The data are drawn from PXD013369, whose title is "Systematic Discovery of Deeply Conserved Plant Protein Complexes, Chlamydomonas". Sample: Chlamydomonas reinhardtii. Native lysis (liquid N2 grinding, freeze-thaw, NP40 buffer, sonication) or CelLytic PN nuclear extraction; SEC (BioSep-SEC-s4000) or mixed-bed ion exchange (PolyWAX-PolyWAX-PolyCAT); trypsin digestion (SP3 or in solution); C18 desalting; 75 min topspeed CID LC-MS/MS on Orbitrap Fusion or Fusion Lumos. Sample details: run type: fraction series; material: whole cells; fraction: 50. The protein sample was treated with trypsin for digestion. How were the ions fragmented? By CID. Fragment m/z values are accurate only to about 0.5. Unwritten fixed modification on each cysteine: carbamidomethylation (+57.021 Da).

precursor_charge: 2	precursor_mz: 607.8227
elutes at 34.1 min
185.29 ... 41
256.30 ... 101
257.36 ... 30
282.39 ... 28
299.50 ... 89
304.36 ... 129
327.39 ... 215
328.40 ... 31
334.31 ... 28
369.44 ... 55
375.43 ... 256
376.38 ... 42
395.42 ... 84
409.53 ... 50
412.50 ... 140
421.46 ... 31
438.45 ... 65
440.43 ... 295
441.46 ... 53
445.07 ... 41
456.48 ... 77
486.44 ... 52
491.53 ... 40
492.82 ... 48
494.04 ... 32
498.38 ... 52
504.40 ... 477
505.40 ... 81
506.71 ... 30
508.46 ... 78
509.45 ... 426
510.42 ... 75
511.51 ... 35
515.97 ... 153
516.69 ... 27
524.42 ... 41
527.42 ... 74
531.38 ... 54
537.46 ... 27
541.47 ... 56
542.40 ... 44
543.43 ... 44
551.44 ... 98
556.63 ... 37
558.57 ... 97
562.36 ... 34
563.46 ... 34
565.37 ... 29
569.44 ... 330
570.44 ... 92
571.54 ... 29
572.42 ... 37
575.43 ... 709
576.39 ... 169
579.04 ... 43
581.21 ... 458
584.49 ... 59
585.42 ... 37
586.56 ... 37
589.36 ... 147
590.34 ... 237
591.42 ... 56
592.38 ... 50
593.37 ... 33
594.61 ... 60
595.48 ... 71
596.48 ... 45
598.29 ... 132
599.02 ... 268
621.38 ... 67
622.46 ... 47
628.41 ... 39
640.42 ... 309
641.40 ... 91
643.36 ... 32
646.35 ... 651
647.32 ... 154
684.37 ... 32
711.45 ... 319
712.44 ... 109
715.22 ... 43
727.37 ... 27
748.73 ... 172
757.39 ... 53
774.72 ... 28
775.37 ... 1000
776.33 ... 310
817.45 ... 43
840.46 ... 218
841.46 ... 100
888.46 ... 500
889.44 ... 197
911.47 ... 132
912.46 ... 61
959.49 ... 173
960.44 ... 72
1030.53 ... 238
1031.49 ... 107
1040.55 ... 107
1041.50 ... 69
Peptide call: LAAALEAAEAER
Reliability: near certain
Modifications: none; Calculated monoisotopic mass: 1213.6303 Da; Backbone bonds with an ion: 10 of 11; From protein: Uncharacterized protein (CHLRE_12g522000v5, A0A2K3D457); Organism: Chlamydomonas reinhardtii; Measured neutral mass: 1213.631 Da
Labelled peaks:
b2 185.29
b3 256.30
y2 304.36
b4 327.39
b5 440.43
b5 13C 441.46
y4 504.40
y4 13C 505.40
y10^2 515.97
y11^2 or b6-H2O 551.44
b6 569.44
b6 13C 570.44
y5 575.43
y5 13C 576.39
parent-H2O^2 599.02
y6-H2O 628.41
b7 640.42
b7 13C 641.40
y6 646.35
y6 13C 647.32
b8 711.45
b8 13C 712.44
y7-H2O 757.39
y7 775.37
y7 13C 776.33
b9 840.46
b9 13C 841.46
y8 888.46
y8 13C 889.44
b10 911.47
b10 13C 912.46
y9 959.49
y9 13C 960.44
y10 1030.53
y10 13C 1031.49
b11 1040.55
b11 13C 1041.50